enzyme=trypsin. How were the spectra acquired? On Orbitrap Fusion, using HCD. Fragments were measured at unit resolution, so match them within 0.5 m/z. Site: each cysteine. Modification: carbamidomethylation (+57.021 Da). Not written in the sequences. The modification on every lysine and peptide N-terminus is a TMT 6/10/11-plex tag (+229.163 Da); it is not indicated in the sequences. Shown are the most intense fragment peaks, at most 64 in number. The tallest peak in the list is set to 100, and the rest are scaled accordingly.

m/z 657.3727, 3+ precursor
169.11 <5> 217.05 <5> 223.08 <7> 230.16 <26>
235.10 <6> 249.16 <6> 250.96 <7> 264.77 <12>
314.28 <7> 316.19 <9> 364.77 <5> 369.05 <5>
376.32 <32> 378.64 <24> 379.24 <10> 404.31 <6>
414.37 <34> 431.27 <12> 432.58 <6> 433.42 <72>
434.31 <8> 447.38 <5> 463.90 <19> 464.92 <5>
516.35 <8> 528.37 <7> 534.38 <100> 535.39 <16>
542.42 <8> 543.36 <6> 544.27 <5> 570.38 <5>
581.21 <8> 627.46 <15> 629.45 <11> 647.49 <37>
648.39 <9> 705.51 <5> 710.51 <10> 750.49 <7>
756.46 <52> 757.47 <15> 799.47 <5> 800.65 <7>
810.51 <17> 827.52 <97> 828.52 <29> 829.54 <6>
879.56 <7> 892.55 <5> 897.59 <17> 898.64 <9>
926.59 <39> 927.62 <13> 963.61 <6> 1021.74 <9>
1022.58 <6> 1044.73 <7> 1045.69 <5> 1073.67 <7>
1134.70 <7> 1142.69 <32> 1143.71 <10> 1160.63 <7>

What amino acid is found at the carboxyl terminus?
Lysine, symbol K.

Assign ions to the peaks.
y1 (376.32), y2 (433.42), y3 (534.38), y4 (647.49), y5 (810.51), y6 (897.59), y7 (1044.73), b2 (431.27), b3 (528.37), b3(2+) (264.77), b4 (627.46), b5 (756.46), b6 (827.52), b7 (926.59), b7(2+) (463.90), b8 (1073.67), b9 (1160.63), y3-18 (516.35), y4-18 (629.45), y6-18 (879.56), b9-18 (1142.69), a1 (316.19), a6 (799.47), b6(2+) or b2-17 (414.37), y2 M+1 (434.31), y3 M+1 (535.39), y4 M+1 (648.39), b5 M+1 (757.47), b6 M+1 (828.52), y6 M+1 (898.64), b7 M+1 (927.62), y7 M+1 (1045.69)

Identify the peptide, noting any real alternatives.
1. NSPVEAVFSYLTGK - 0.99

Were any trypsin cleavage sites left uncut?
No missed sites.

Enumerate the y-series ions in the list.
y1, y2, y3, y4, y5, y6 and y7.

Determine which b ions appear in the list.
b2, b3, b4, b5, b6, b7, b8 and b9.